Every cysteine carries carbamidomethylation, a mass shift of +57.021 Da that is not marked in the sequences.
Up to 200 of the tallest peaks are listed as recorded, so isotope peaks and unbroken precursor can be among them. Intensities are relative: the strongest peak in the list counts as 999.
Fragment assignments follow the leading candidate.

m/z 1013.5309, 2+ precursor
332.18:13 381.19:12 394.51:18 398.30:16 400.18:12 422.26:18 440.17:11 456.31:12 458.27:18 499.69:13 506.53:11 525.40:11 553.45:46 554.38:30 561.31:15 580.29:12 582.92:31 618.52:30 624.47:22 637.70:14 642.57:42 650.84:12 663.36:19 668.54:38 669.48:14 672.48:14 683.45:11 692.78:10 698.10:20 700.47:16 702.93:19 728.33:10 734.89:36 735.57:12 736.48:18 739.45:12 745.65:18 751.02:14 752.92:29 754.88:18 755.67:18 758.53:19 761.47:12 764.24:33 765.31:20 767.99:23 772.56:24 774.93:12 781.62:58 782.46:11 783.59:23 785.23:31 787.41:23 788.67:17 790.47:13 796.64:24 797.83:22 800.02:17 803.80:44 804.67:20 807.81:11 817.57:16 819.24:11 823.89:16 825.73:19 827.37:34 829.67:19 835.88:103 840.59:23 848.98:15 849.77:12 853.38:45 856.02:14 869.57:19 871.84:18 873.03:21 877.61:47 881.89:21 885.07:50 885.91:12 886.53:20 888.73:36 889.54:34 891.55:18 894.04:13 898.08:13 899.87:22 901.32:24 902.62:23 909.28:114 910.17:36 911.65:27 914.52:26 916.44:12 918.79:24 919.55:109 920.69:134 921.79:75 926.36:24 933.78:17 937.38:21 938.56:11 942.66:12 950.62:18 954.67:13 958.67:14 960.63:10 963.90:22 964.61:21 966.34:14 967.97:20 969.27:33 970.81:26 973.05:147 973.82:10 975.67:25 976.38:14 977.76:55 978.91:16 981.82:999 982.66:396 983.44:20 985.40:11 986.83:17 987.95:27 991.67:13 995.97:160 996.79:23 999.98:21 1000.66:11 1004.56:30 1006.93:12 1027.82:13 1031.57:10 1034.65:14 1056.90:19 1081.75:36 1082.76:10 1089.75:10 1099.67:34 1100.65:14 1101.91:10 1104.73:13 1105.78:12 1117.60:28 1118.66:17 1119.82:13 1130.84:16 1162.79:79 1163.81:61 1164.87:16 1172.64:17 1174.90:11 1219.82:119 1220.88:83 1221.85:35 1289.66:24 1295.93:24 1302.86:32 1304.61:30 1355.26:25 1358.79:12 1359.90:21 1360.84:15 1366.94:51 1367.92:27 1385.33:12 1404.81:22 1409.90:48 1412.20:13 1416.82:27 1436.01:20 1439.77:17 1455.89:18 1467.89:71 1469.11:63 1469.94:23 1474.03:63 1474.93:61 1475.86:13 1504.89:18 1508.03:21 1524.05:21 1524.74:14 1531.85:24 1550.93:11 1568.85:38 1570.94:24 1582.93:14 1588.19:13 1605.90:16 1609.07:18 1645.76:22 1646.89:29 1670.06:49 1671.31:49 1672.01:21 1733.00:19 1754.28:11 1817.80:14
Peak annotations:
y(5) 553.45
b(7)-H2O 642.57
y(6) 668.54
y(6) 13C 669.48
y(7) 781.62
y(7) 13C 782.46
y(16) 2+ 835.88
y(18) 2+ 920.69
b(12)-H2O 1099.67
b(12)-H2O 13C 1100.65
b(12) 1117.60
b(12) 13C 1118.66
y(11) 1162.79
y(11) 13C 1163.81
y(12) 1219.82
y(12) 13C 1220.88
y(13) 1366.94
y(13) 13C 1367.92
y(14) 1467.89
b(15) 1474.03
b(15) 13C 1474.93
y(15) 1568.85
y(16) 1670.06
Proposed sequence: SVAVTTTM(ox)GPGVKIDTASFK (confidence 99%)
Elemental formula: C88H148N22O30S | Calculated mass: 2025.0452 Da | Mass error: +1.0 ppm | Explained intensity: 19% | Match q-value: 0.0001

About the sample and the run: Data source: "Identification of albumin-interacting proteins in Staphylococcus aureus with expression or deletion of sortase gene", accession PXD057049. Organism of origin: Staphylococcus aureus. Conditions of this sample: genotype: srtA deletion; treatment: albumin bait; extract: albumin pull-down. Digested with trypsin. Instrument: LTQ Orbitrap Elite (fragmentation by CID). Expect fragment mass errors of up to 0.5 m/z.